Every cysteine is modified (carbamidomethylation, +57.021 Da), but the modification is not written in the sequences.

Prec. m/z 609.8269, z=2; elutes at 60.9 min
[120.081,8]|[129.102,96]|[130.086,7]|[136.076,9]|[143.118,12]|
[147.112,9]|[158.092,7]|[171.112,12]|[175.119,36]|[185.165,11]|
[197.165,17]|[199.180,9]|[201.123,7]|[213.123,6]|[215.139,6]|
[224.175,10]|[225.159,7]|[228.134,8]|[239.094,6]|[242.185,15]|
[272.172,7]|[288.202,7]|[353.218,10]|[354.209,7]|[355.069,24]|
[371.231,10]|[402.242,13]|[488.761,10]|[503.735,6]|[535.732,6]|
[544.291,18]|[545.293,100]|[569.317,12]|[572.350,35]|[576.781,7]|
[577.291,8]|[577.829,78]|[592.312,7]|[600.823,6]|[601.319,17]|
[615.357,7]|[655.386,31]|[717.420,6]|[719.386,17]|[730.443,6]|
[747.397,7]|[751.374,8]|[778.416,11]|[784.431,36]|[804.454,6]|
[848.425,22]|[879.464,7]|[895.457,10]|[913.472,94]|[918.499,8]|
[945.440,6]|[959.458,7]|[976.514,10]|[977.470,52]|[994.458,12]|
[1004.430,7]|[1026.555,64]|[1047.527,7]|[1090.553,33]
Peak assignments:
913.472  y(8)-64
577.829  precursor-64^2
1026.555  y(9)-64
977.470  y(8)
784.431  y(7)-64
175.119  y(1)
572.350  y(5)
1090.553  y(9)
655.386  y(6)-64
848.425  y(7)
601.319  precursor-17^2
719.386  y(6)
242.185  b(2)
402.242  y(3)
371.231  b(3)
224.175  b(2)-18
353.218  b(3)-18
225.159  b(2)-17
959.458  y(8)-18
288.202  y(2)
158.092  y(1)-17
600.823  precursor-18^2
Proposed peptides:
- KLEEM[Oxidation]GLNLR (0.99)
Molecular formula: C51H91N15O17S; Monoisotopic mass: 1217.6438 Da; Explained intensity: 52%; Source protein: Rab11 family-interacting protein 1 (RAB11FIP1, Q6WKZ4); Protein positions: 790-799; Taxon: Homo sapiens; Order not fixed by the main ion series: G6-L7

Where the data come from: The sample material stems from Homo sapiens. Experimental condition: run type: fraction series; strain: HEK293; material: cells; dose: 250 µg peptide; fraction: 05. Protease for the digest: trypsin. Fragmentation = HCD.